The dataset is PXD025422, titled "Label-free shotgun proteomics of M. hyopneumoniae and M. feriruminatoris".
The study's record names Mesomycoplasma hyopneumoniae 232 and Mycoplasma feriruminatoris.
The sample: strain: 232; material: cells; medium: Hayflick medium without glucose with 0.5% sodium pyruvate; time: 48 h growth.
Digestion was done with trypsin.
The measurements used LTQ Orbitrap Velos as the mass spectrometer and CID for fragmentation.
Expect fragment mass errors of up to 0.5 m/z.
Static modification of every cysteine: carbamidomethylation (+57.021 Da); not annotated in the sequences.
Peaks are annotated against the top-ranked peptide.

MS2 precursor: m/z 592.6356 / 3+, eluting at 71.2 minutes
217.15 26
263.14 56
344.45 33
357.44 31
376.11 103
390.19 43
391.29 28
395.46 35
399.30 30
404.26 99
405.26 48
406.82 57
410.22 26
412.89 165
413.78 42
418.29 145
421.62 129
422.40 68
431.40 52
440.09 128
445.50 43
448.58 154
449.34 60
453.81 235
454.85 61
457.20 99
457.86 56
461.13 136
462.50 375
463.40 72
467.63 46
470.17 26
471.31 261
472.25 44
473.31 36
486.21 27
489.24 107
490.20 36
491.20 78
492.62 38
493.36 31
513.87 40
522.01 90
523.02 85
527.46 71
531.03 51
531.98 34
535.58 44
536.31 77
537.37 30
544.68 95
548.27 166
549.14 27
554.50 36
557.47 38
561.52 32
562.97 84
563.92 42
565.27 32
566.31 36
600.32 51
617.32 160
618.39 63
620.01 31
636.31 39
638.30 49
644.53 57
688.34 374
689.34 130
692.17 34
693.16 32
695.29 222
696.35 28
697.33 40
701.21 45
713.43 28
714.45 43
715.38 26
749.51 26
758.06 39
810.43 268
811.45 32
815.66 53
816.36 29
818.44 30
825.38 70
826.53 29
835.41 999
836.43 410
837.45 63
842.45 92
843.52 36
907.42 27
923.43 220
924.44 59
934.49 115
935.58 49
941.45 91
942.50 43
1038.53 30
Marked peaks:
ion	m/z
y3	376.11
y4	489.24
y5	617.32
y6	688.34
y7	835.41
y7^2	418.29
y8	934.49
b7	842.45
b7^2	421.62
b8	941.45
b9^2	544.68
b4-17	470.17
b6-17	697.33
b7-18^2	412.89
b8-18	923.43
b8-18^2	462.50
b8^2 or y4-18	471.31
y4 M+1	490.20
y5 M+1	618.39
y6 M+1	689.34
y7 M+1	836.43
b7 M+1	843.52
y8 M+1	935.58
b8 M+1	942.50
Best hit: QKDDLNQVFAQINDK
Estimated probability: 0.99
Other possibilities: none
Modifications: none
Bonds covered: 6 of 14
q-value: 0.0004
Protein: Chaperone protein DnaJ (dnaJ, Q601X8)
Residues: 350-364
Organism: Mesomycoplasma hyopneumoniae
Neutral mass: 1774.885 Da
Order not shown by the fragments: Q1-Q7, N13-K15